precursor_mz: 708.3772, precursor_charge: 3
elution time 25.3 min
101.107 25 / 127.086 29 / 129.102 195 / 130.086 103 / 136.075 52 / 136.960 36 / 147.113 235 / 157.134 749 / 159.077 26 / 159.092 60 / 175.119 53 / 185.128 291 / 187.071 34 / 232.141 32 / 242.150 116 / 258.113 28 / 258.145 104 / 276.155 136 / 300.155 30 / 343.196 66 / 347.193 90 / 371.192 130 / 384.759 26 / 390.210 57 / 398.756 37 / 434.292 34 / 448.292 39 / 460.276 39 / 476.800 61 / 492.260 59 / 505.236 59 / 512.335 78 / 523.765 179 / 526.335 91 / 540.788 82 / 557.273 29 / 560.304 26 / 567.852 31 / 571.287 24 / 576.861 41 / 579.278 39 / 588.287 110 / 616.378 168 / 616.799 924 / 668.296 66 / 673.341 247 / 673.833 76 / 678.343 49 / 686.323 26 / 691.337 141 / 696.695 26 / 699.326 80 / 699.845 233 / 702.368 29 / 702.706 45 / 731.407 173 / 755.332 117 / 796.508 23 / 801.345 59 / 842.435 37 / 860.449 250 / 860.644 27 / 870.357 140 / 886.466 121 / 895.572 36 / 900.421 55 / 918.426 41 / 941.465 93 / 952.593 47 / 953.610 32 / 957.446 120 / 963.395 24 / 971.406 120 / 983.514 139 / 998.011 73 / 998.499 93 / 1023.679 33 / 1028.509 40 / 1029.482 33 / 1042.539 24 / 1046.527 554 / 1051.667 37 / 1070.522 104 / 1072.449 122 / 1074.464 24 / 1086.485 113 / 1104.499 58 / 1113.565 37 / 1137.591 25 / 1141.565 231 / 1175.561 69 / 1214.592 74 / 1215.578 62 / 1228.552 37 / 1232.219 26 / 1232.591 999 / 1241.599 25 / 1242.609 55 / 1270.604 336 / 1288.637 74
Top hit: KLGDRLIVGVTTDSYDQSR (fairly confident)
Mods: none; Calculated monoisotopic mass: 2122.1018 Da; Precursor error: +3.7 ppm; Matched intensity: 14%; Bond coverage: 13 of 18; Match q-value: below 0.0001; From protein: Cytidyltransferase-related domain protein (Amuc_1747, B2UMK9); Protein positions: 26-44; Precursor neutral mass: 2122.110 Da
Fragment ions: y7+ = 870.357, y9+ = 1072.449, y8+ = 971.406, y6+ = 755.332, y17++ = 941.465, b10++ = 526.335, y18++ = 998.011, y5+ = 668.296, b9++ = 476.800, y4+ = 505.236, y3+ = 390.210, y1+ = 175.119, Imm-Y = 136.075, b9+ = 952.593, precursor-NH3+++ = 702.706, b11++ = 576.861, b8++ = 448.292, b7++ = 398.756, y11+ = 1228.552, b10+ = 1051.667, b8+ = 895.572, b11-H2O++ = 567.852, precursor-H2O+++ = 702.368, a1+ = 101.107, b7+ = 796.508
Likely co-fragmented peptide: AIGEWEDRLAEK (2+), giving y1+ = 147.113, b2+ = 185.128, b3+ = 242.150, y2+ = 276.155, y3+ = 347.193, b4+ = 371.192, y4+ = 460.276, b5+ = 557.273, y5+ = 616.378, y6+ = 731.407, b7+ = 801.345, y7+ = 860.449, b8+ = 957.446, y8+ = 1046.527, b9+ = 1070.522, b10+ = 1141.565, y9+ = 1175.561, y10+ = 1232.591, b11+ = 1270.604

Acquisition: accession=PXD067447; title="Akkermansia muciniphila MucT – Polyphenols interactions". The material is from Akkermansia muciniphila ATCC BAA-835. The sample: strain: MucT (ATCC BAA-835); material: cells; medium: basal medium; treatment: vehicle control; time: 12 h. The protein sample was treated with trypsin for digestion. MS/MS on Orbitrap Exploris 480, fragmentation by HCD.